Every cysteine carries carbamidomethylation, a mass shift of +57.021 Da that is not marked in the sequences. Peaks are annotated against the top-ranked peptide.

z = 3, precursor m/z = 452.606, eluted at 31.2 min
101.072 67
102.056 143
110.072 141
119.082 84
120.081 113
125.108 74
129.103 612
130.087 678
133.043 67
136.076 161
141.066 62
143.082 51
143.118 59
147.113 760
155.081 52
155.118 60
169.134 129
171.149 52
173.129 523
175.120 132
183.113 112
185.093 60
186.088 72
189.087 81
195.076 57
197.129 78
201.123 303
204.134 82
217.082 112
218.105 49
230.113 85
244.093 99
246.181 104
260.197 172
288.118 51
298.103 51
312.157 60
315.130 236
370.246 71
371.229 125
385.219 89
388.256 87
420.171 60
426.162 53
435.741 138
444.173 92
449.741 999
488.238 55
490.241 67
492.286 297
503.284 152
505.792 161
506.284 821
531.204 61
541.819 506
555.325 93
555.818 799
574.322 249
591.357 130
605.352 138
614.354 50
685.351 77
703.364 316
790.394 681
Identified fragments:
147.113,y1 +K
246.181,y2 +V
173.129,y3^2 +V
385.219,b6^2
449.741,b7^2 +E
506.284,b8^2 +I
555.818,b9^2 +V
605.352,b10^2 +V
129.103,y1-H2O
130.087,y1-NH3
171.149,a2
102.056,immonium E
Proposed sequence: VVRREEEIVVK
Confidence: 98%
PTMs: none; Monoisotopic mass: 1354.7932 Da; Bonds covered: 5 of 10; Neutral mass: 1354.796 Da

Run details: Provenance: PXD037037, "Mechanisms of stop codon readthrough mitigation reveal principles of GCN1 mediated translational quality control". Organisms in this study: Caenorhabditis elegans and Homo sapiens. Cleaved with trypsin. Spectra from Q Exactive HF, fragmentation method HCD.